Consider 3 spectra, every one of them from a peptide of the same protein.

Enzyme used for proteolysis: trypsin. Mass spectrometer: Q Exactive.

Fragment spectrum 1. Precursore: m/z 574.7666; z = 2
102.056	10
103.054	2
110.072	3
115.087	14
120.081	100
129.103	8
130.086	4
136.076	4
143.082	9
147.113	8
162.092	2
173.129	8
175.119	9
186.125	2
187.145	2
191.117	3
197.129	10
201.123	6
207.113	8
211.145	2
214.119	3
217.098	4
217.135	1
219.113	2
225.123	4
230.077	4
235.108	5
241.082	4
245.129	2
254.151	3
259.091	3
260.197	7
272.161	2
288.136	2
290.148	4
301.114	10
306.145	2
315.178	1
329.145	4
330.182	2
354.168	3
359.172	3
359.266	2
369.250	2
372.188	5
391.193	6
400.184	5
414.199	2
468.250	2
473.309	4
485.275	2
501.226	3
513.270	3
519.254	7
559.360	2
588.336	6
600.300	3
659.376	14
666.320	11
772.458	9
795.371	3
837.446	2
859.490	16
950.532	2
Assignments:
| m/z | ion |
|---|---|
| 120.081 | imm. F |
| 666.320 | y5 |
| 197.129 | a2 |
| 102.056 | imm. E |
| 175.119 | y1 |
| 207.113 | b2-H2O |
| 519.254 | y4 |
| 391.193 | y3 |
| 290.148 | y2 |
| 225.123 | b2 |
| 241.082 | int. EE-H2O |
| 259.091 | int. EE |
| 354.168 | b3 |
| 795.371 | y6 |
Rank 1: (-17.03)-QLEEFQTDR, probability 99%
Further peaks fit a co-eluting peptide: AAFSLADNVLK (2+), giving b2 143.082, y1 147.113, y2 260.197, y3 359.266, y4 473.309, y5 588.336, y6 659.376, y7 772.458, y8 859.490

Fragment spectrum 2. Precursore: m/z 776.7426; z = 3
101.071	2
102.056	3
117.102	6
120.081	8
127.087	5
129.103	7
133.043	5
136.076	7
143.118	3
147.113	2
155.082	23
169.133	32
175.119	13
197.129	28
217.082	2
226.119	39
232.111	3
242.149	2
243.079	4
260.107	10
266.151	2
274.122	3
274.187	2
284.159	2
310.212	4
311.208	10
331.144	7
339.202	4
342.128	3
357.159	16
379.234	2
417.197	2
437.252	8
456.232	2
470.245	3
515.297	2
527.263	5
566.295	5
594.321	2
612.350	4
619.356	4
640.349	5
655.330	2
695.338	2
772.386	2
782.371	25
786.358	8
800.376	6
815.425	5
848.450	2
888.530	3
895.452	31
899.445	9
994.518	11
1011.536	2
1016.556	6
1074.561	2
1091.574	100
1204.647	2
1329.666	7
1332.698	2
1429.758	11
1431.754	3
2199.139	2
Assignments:
| m/z | ion |
|---|---|
| 1091.574 | y9 |
| 226.119 | int. PGA |
| 169.133 | int. PV-CO |
| 895.452 | y7 |
| 197.129 | int. PV |
| 782.371 | y6 |
| 155.082 | int. PG |
| 357.159 | b3 |
| 175.119 | y1 |
| 994.518 | y8 |
| 1429.758 | y13 |
| 260.107 | b2 |
| 899.445 | b8 |
| 786.358 | b7 |
| 437.252 | y3 |
| 331.144 | int. C(+57.02)LG |
| 136.076 | imm. Y |
| 566.295 | y4 |
| 133.043 | imm. C(cam) |
| 527.263 | int. PVC(+57.02)LG |
| 640.349 | int. PVC(+57.02)LGL |
| 127.087 | int. PG-CO |
| 310.212 | int. LPV |
| 339.202 | int. LPGA |
| 274.122 | int. C(+57.02)L |
| 102.056 | imm. E |
| 470.245 | int. PVC(+57.02)L |
| 232.111 | a2 |
| 695.338 | y5 |
| 217.082 | int. SE |
| 1074.561 | y9-NH3 |
| 1204.647 | y10 |
| 1332.698 | y12 |
| 242.149 | int. GAL |
| 655.330 | int. PVISEE |
| 456.232 | b4 |
| 274.187 | y2 |
| 594.321 | y10-NH3 2+ |
Rank 1: VC(+57.02)PVC(+57.02)LGLPGALPVISEEYVR, probability 99%

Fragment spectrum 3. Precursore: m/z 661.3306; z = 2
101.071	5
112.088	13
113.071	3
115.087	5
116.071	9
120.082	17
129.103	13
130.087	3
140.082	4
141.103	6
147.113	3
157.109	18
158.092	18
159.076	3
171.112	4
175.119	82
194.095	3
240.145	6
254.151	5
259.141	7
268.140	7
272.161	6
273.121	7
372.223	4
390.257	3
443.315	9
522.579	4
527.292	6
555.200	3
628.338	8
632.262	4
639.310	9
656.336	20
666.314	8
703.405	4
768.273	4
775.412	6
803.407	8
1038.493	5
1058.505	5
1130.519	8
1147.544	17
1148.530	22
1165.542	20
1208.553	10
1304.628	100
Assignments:
| m/z | ion |
|---|---|
| 175.119 | y1 |
| 1148.530 | y9-NH3 |
| 1165.542 | y9 |
| 656.336 | b5 |
| 158.092 | y1-NH3 |
| 157.109 | y1-H2O |
| 120.082 | imm. F |
| 1147.544 | b9 |
| 112.088 | imm. R-NH3 |
| 639.310 | b5-NH3 |
| 803.407 | b6 |
| 1130.519 | b9-NH3 |
| 666.314 | y5 |
| 628.338 | a5 |
| 273.121 | y2-NH3 |
| 268.140 | b2-NH3 |
| 775.412 | a6 |
| 527.292 | b4 |
| 101.071 | imm. Q |
Rank 1: RQLEEFQTDR, probability 99%

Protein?
Aspartyl/glutamyl-tRNA(Asn/Gln) amidotransferase subunit B (gatB, A0A0B7GYJ2, Treponema phagedenis).

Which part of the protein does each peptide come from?
VCPVCLGLPGALPVISEEYVR (44-64), RQLEEFQTDR (245-254), QLEEFQTDR (246-254).

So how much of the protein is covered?
They account for 31 of the protein's 494 residues (6%).